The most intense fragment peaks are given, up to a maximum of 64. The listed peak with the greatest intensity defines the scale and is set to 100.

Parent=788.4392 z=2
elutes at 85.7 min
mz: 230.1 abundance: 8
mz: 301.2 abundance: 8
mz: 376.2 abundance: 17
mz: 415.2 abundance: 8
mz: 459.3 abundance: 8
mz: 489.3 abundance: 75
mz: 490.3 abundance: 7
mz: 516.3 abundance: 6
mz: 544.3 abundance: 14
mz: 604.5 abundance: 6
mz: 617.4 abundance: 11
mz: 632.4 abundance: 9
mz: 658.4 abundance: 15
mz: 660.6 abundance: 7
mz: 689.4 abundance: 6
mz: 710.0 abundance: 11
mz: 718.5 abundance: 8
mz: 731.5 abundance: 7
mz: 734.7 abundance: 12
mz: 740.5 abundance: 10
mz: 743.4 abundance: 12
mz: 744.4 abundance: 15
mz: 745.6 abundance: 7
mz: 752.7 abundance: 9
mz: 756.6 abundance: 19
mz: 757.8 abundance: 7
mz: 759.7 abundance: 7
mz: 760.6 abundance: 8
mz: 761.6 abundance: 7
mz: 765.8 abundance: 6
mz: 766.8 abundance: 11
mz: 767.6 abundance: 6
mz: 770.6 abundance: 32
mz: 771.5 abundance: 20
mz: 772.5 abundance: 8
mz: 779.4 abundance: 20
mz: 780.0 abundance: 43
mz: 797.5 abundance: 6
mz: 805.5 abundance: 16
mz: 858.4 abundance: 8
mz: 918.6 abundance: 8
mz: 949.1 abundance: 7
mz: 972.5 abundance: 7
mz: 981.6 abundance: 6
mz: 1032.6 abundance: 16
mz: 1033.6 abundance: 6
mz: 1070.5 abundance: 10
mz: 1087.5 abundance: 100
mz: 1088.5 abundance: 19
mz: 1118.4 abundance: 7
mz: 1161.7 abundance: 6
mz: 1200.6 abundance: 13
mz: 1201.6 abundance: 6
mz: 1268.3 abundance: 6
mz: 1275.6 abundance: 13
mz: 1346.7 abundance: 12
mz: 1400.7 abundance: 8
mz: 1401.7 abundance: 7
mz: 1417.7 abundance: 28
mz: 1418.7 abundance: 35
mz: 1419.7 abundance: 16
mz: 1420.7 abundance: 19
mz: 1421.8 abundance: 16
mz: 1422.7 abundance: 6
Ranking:
1. [TMT6plex]-ANENLSNDLK[TMT6plex] | near certain
PTMs: a TMT 6/10/11-plex tag on the N-terminus and a TMT 6/10/11-plex tag on K10
Elemental formula: C61[13C]8H116N16[15N]2O23
Calculated mass: 1574.8670 Da
Matched intensity: 47%
Cleavages seen: 9 of 9
Cleavage: one end was not made by the enzyme
Residues whose order the peaks leave open: none
Peak identities: 301.2 [b1]; 376.2 [y1]; 415.2 [b2]; 489.3 [y2]; 490.3 [y2+i]; 516.3 [a3]; 544.3 [b3]; 604.5 [y3]; 658.4 [b4]; 718.5 [y4]; 743.4 [a5]; 779.4 [prec-H2O²⁺]; 805.5 [y5]; 858.4 [b6]; 918.6 [y6]; 972.5 [b7]; 1032.6 [y7]; 1033.6 [y7+i]; 1070.5 [b8-NH3]; 1087.5 [b8]; 1088.5 [b8+i]; 1161.7 [y8]; 1200.6 [b9]; 1201.6 [b9+i]; 1275.6 [y9]

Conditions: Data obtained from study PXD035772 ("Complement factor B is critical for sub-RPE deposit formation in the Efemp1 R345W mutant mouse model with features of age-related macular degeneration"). Biological source: Mus musculus. The peptides come from proteins digested with trypsin. Acquired on Orbitrap Fusion Lumos with CID. The fragment scans are low resolution (about ±0.5 m/z).